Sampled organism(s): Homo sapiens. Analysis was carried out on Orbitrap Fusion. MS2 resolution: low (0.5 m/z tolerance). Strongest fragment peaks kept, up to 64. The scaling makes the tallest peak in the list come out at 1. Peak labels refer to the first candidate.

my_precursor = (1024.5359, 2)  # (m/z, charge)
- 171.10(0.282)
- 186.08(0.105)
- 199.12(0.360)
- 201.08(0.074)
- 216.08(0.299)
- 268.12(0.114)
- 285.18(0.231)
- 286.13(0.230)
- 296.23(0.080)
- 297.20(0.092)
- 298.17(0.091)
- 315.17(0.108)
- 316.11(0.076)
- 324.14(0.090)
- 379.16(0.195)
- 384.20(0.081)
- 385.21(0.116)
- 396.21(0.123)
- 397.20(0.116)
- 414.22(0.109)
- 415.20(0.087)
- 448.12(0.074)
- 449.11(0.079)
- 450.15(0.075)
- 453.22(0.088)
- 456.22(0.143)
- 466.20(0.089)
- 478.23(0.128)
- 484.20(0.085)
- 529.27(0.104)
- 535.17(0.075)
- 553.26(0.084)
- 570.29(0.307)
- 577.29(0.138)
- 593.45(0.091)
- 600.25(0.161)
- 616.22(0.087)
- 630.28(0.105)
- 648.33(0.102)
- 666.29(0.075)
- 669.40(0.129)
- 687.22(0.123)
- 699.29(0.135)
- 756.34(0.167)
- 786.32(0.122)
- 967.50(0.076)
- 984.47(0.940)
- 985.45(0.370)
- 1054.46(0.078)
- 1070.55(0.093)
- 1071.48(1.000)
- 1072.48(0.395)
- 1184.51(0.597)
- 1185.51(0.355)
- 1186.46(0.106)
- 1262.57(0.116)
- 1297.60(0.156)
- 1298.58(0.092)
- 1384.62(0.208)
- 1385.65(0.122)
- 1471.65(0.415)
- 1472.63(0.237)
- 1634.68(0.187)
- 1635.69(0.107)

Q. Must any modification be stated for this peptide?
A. Yes, it bears a heavy SILAC label on K19.

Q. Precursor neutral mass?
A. 2047.057 Da. Working: subtract the proton mass 1.00728 from the m/z, then multiply by 2.

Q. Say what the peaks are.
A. a2 = 171.10 | b2 = 199.12 | b3-H2O or y2-H2O = 268.12 | y2 or b3 = 286.13 | y3 = 385.21 | b4-H2O = 396.21 | b4 = 414.22 | y4 = 456.22 | y5-NH3 = 553.26 | y5 = 570.29 | b5 = 577.29 | y6 = 669.40 | y7 = 756.34 | y9-NH3 = 967.50 | y9 = 984.47 | y9 isotope = 985.45 | y10-NH3 = 1054.46 | y10 = 1071.48 | y10 isotope = 1072.48 | y11 = 1184.51 | y11 isotope = 1185.51 | y12 = 1297.60 | y12 isotope = 1298.58 | y13 = 1384.62 | y13 isotope = 1385.65 | y14 = 1471.65 | y14 isotope = 1472.63 | y15 = 1634.68 | y15 isotope = 1635.69

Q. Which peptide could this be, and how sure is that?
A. VVSQYSSLLSPMSVNAVMK(+8.01), 0.99

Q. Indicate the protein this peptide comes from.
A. T-complex protein 1 subunit delta (CCT4, P50991), residues 175 to 193.